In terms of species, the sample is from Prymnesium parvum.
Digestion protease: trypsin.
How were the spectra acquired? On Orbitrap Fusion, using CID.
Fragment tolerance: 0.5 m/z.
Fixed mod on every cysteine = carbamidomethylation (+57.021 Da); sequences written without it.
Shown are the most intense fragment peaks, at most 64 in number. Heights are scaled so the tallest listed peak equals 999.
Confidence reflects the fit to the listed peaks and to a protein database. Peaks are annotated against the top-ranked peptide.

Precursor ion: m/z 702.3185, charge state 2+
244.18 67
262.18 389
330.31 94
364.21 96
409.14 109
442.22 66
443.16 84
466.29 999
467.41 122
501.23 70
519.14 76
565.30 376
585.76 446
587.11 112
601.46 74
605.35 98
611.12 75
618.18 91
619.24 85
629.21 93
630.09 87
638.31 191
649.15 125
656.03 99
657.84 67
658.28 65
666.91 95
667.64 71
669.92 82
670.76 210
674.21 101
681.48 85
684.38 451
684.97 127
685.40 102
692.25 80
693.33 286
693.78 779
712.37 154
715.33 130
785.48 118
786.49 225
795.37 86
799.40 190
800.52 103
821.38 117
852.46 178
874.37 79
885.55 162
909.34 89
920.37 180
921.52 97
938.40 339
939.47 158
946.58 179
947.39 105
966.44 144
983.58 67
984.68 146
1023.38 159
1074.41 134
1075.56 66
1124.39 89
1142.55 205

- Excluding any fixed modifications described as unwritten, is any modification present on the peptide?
  Yes, the following: oxidation on M7.

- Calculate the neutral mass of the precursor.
  From (m/z − 1.00728) × 2 we get 1402.622 Da.

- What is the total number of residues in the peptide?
  Peptide length = 14 residues.

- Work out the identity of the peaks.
  244.18 y2-H2O | 262.18 y2 | 409.14 y3 | 466.29 y4 | 467.41 y4 13C | 565.30 y5 | 605.35 b7 | 638.31 y12++ | 657.84 y13-H2O++ | 666.91 y13++ | 674.21 b8-H2O | 692.25 b8 | 693.78 precursor-H2O++ | 712.37 y6 | 799.40 y7 | 800.52 y7 13C | 821.38 b9-H2O | 920.37 b10-H2O | 921.52 b10-H2O 13C | 938.40 b10 | 939.47 b10 13C | 946.58 y8 | 947.39 y8 13C | 1074.41 y9 | 1075.56 y9 13C | 1124.39 b12-H2O | 1142.55 b12

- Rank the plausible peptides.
  AGGGSQM(ox)SFVGFSR
ID confidence: 99%

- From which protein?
  Mitochondrial 2-oxoglutarate/malate carrier protein (AB1Y20_005852, A0AB34J449), residues 46 to 59.

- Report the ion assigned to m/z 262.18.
  At m/z 262.18: y2, corresponding to the last 2 residues (SR), charge 1+.

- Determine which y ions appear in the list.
  y2, y3, y4, y5, y6, y7, y8, y9, y12 and y13.